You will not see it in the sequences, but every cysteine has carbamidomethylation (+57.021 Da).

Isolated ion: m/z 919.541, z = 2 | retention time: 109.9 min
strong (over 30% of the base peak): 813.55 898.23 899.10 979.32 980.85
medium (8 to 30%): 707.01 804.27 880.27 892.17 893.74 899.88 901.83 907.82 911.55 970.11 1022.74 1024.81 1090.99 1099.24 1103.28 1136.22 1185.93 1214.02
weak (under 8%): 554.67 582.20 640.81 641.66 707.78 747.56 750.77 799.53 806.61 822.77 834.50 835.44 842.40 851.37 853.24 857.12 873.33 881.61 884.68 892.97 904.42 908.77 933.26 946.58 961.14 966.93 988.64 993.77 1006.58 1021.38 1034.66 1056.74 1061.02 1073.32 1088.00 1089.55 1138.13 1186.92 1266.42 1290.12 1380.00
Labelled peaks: none
Possible sequences: no confident match

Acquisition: In terms of species, the sample is from Mus musculus. Sample details: strain: C57BL/6J; material: soleus muscle; treatment: hypergravity. Protein digestion was performed with trypsin. Source instrument: LTQ Orbitrap Elite. Low-resolution MS/MS; allow 0.5 m/z on fragment masses.